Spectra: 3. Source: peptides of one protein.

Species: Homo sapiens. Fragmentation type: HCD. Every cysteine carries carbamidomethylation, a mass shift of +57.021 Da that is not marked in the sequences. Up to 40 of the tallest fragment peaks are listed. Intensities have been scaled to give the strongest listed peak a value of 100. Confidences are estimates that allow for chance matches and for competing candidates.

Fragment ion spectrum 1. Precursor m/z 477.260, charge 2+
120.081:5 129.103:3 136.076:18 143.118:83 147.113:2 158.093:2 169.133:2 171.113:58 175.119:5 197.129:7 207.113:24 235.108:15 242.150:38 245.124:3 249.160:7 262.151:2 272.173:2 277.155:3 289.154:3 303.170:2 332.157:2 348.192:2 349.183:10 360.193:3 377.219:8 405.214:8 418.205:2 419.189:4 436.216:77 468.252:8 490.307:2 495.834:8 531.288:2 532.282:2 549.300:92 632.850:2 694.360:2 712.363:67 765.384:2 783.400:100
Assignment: GIAYISSSR (0.99)
Explained peaks: 136.076 immonium Y; 143.118 a2; 158.093 y1-NH3; 171.113 b2; 175.119 y1; 207.113 int(AY-CO); 235.108 int(AY); 242.150 b3; 245.124 y2-NH3; 249.160 int(YI-CO); 262.151 y2; 277.155 int(YI); 332.157 y3-NH3; 348.192 int(IAY); 349.183 y3; 377.219 a4; 405.214 b4; 418.205 y4-H2O; 419.189 y4-NH3; 436.216 y4; 468.252 prec-H2O++; 531.288 y5-H2O; 549.300 y5; 694.360 y6-H2O; 712.363 y6; 765.384 y7-H2O; 783.400 y7

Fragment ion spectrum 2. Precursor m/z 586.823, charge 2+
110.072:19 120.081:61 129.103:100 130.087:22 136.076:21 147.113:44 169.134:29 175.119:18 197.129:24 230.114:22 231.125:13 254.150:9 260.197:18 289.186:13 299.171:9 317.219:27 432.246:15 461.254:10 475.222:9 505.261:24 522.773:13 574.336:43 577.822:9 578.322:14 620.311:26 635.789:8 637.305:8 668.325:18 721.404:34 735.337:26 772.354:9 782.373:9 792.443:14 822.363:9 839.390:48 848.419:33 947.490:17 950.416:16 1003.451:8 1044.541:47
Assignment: KPVIDGMDGIK (0.99)
Explained peaks: 129.103 y1-H2O; 130.087 y1-NH3; 147.113 y1; 169.134 int(PV-CO); 197.129 int(PV); 260.197 y2; 317.219 y3; 432.246 y4; 505.261 b10-NH3++; 522.773 y10++; 577.822 prec-H2O++; 620.311 y6; 735.337 y7; 848.419 y8; 947.490 y9; 1044.541 y10

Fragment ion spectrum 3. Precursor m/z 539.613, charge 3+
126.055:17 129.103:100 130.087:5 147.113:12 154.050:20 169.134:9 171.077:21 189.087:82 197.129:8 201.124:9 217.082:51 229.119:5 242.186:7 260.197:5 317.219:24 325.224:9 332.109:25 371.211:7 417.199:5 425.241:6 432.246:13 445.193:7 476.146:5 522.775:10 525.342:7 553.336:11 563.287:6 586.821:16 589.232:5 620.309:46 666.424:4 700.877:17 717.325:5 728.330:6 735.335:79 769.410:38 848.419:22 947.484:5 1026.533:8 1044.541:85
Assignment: SEDLKPVIDGMDGIK (0.99)
Explained peaks: 129.103 y1-H2O; 130.087 y1-NH3; 147.113 y1; 169.134 int(PV-CO); 189.087 a2; 197.129 int(PV); 201.124 int(DL-CO); 217.082 b2; 229.119 int(DL); 242.186 y2-H2O; 260.197 y2; 317.219 y3; 325.224 int(KPV); 332.109 b3; 417.199 a4; 425.241 int(PVID); 432.246 y4; 445.193 b4; 522.775 y10++; 563.287 y5; 586.821 y11++; 620.309 y6; 700.877 y13++; 717.325 y7-H2O; 735.335 y7; 769.410 b7; 848.419 y8; 947.484 y9; 1026.533 y10-H2O; 1044.541 y10

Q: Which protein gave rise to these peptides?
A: Protein kinase C zeta type (PRKCZ, Q05513).

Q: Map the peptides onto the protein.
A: GIAYISSSR (211-219), SEDLKPVIDGMDGIK (228-242), KPVIDGMDGIK (232-242).

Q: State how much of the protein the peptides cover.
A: Together they cover 24 out of 592 residues (4%).